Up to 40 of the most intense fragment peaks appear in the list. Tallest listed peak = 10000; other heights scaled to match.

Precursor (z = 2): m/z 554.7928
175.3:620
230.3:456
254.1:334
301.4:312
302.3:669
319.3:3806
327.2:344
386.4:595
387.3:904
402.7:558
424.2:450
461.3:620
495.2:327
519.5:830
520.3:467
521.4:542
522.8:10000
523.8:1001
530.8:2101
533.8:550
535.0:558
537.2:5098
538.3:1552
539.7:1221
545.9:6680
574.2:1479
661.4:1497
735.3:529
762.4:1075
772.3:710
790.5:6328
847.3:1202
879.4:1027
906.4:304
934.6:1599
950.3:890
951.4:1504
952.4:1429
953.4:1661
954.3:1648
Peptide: (tmt)-GSSISEGSR (high, 99%)
Precursor mass error: -1.1 ppm | Share of listed intensity explained: 44% | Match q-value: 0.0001 | Source protein: Cadherin EGF LAG seven-pass G-type receptor 2 (Celsr2, Q9R0M0) | Protein positions: 2863-2871 | Organism: Mus musculus | Precursor neutral mass: 1107.571 Da | Stretches of unproven order: G1-S2
Identified fragments: 175.3 = y1; 301.4 = y3-H2O; 302.3 = y3-NH3; 319.3 = y3; 402.7 = y8-H2O++; 461.3 = b3; 545.9 = p-H2O++; 574.2 = b4; 661.4 = b5; 735.3 = y7; 762.4 = a6; 772.3 = b6-H2O; 790.5 = b6; 847.3 = b7; 934.6 = b8

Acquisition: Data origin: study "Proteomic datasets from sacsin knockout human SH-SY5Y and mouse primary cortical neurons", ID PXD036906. Organism: Mus musculus. Digestion: trypsin. The peptide ions were fragmented by CID. Expect fragment mass errors of up to 0.5 m/z.